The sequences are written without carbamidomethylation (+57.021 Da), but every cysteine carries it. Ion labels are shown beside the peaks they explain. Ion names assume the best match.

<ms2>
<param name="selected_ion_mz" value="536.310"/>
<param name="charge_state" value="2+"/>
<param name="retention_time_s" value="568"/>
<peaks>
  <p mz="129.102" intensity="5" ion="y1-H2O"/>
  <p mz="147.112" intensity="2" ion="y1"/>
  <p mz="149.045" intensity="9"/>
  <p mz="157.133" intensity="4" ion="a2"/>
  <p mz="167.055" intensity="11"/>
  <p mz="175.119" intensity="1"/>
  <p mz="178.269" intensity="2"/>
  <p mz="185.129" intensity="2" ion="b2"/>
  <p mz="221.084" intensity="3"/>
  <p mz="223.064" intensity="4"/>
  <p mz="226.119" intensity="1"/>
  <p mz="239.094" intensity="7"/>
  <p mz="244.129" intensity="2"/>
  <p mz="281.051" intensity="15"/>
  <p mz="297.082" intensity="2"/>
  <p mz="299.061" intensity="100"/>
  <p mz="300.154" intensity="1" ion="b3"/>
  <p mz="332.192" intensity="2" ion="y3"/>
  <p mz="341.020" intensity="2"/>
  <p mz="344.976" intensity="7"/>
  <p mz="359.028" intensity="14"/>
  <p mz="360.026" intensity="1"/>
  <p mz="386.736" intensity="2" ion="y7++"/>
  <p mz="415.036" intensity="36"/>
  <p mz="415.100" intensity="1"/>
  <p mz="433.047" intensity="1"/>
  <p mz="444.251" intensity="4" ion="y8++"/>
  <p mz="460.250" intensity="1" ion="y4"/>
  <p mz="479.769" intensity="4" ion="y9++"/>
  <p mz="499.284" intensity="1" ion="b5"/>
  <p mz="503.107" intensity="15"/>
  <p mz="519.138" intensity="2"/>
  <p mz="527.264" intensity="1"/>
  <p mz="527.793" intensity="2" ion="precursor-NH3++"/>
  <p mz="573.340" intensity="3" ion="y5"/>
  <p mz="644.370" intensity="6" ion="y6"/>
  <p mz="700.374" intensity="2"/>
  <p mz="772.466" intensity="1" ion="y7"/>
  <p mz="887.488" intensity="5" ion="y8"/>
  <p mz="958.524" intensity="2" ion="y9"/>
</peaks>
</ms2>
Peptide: LADKALQGQK (confidence 90%)
Monoisotopic mass: 1070.6084 Da | Bonds covered: 8 of 9

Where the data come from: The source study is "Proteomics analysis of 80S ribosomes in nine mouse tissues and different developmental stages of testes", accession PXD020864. Material from Mus musculus was analysed. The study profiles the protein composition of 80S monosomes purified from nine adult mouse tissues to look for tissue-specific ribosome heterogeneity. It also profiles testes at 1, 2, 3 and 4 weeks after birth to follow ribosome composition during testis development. Sample conditions: material: liver; time: adult; extract: 80S ribosome (monosome) proteins. Proteins were proteolysed with trypsin. Instrument and fragmentation method: Orbitrap Fusion Lumos, HCD.